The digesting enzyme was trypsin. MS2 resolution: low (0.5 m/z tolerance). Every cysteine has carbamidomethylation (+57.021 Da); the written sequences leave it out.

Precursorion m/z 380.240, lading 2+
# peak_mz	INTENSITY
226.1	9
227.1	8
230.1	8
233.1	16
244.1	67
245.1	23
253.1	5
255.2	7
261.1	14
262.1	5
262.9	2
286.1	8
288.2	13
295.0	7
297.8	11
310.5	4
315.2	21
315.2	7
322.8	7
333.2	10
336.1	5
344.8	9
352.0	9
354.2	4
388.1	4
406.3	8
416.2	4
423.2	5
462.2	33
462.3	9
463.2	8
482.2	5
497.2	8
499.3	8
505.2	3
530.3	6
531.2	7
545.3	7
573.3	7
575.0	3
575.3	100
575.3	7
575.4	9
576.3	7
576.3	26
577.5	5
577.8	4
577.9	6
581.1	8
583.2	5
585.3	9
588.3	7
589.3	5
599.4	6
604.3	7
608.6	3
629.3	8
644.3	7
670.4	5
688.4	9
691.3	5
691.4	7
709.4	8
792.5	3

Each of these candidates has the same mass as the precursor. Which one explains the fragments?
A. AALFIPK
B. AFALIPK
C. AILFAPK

It is C, AILFAPK. The b and y ion matches total 4 for A, 3 for B and 8 for C.

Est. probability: 0.99
Ion assignments: y2-H2O 226.1 | y2 244.1 | y5²⁺ 288.2 | y3 315.2 | y6²⁺ 344.8 | y4 462.2 | y5 575.3 | a6 585.3 | y6 688.4